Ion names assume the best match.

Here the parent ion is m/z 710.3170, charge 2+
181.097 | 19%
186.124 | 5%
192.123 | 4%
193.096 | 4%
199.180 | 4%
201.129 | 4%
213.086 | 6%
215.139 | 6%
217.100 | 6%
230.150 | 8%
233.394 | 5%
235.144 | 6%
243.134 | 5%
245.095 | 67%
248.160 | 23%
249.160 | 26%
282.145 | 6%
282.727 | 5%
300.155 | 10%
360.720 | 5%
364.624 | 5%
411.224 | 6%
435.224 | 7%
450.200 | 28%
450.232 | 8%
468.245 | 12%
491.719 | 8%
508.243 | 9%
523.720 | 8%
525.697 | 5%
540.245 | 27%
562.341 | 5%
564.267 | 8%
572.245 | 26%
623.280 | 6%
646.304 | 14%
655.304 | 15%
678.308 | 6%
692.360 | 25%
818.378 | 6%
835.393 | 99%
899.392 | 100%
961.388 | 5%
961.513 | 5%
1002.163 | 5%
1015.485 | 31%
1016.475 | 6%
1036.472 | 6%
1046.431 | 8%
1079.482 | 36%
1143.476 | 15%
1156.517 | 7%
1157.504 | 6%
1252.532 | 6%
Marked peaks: y7 899.392 | y7-64 835.393 | y9-64 1079.482 | y7(2+) 450.200 | y9-64(2+) 540.245 | y9(2+) 572.245 | a2 249.160 | y9 1143.476 | y5 655.304 | y8-64(2+) 491.719 | y8 1046.431 | y8(2+) 523.720
Match: LYPM(+15.99)PM(+15.99)TSYER [good]
Modified residues: oxidation on M4 and oxidation on M6
Error: -1.1 ppm
Share of listed intensity explained: 50%
Bond coverage: 4 of 10
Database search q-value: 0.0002
Protein: Aspartate-semialdehyde dehydrogenase (asd, Q8KB62)
Precursor neutral mass: 1418.619 Da
Stretches of unproven order: L1-Y2, P5-M6, T7-R11

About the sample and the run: Origin (species): Chlorobaculum tepidum TLS. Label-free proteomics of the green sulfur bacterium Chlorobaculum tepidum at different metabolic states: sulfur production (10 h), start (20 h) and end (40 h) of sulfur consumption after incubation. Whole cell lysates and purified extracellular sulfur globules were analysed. Recorded for this sample: material: whole cell lysate; time: 20 hours post incubation. Digest: trypsin. Spectra were acquired by HCD fragmentation.